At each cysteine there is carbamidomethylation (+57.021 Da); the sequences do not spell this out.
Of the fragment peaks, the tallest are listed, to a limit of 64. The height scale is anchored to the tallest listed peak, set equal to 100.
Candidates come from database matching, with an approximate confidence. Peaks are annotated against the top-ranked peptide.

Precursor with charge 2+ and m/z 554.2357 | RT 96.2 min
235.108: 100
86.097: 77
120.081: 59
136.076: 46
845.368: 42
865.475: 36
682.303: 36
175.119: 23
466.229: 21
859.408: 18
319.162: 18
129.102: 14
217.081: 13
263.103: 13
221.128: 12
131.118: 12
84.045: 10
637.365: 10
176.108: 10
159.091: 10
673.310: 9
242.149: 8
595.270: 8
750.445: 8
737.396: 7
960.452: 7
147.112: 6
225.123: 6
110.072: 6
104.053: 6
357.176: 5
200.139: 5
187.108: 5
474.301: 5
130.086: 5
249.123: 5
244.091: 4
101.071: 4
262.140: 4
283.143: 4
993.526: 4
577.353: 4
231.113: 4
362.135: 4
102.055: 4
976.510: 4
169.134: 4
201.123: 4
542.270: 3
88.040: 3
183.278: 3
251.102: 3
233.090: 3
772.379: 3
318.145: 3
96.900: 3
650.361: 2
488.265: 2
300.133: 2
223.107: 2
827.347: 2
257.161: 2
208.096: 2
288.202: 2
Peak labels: 147.112 y(1) +K | 262.140 y(2) +D | 319.162 y(3) +G | 466.229 y(4) +F | 595.270 y(5) +E | 682.303 y(6) +S | 845.368 y(7) +Y | 263.103 b(2) +DF | 129.102 y(1)-H2O | 130.086 y(1)-NH3 | 88.040 a(1) | 235.108 a(2) | 217.081 internal SE | 223.107 internal YS-CO | 233.090 internal YS-H2O | 251.102 internal YS | 84.045 E-H2O immonium | 102.055 E immonium | 120.081 F immonium | 136.076 Y immonium
Hits: {"DFYSEFGDK": "99%"}
Modified residues: none | Chemical formula: C51H66N10O18 | Calculated mass: 1106.4557 Da | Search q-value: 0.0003 | Protein: Nischarin (Nisch, Q4G017)
Probably co-isolated: LQDLYSIVR (2+), giving 175.119 y(1) | 242.149 b(2) | 357.176 b(3) | 474.301 y(4) | 637.365 y(5) | 865.475 y(7)

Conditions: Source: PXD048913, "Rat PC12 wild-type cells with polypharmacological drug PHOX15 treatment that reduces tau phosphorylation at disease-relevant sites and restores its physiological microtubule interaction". The sample analysed here came from Rattus norvegicus. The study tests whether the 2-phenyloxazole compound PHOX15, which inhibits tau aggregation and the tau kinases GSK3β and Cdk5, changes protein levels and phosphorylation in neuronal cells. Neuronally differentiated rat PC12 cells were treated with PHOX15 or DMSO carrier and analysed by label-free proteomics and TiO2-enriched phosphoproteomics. enzyme=trypsin. These spectra were measured on Q Exactive.